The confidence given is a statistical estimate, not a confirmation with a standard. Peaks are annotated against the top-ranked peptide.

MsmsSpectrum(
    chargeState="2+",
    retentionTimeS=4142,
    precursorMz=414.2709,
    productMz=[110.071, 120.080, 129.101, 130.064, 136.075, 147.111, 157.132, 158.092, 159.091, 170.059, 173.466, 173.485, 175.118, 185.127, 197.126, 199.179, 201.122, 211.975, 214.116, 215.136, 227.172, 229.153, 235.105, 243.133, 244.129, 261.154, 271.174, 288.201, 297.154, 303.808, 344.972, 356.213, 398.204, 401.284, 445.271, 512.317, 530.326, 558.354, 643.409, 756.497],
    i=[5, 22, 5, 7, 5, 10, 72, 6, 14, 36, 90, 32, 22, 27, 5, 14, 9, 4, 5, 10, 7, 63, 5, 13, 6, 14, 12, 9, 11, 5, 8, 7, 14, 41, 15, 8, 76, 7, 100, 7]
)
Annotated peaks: y1 +R = 175.118 | y2 +L = 288.201 | y3 +L = 401.284 | y4 +E = 530.326 | y5 +I = 643.409 | y6 +L = 756.497 | b2 +AL = 185.127 | y1-NH3 = 158.092 | y2-NH3 = 271.174 | y4-H2O = 512.317 | a2 = 157.132 | int(LI-CO) = 199.179 | int(IE-CO) = 215.136 | int(LI) = 227.172 | int(IE) = 243.133 | int(LIE) = 356.213
Assignment: ALIELLR (prob. 0.90) / ALLELLR (prob. 0.05)
Mass alone cannot separate the I and L versions.
Modifications: none | Formula: C38H70N10O10 | Calculated mass: 826.5276 Da | Mass error: -0.5 ppm | Backbone bonds with an ion: 6 of 6 | Precursor neutral mass: 826.527 Da | Order not fixed by the main ion series: none

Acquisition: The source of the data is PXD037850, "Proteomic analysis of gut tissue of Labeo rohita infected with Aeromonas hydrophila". Organism of origin: Labeo rohita. Sample details: material: intestine tissue; treatment: vehicle (PBS injection); time: 48 hours post infection. Proteolysis was carried out with trypsin. Mass spectrometer Orbitrap Fusion, fragmentation HCD.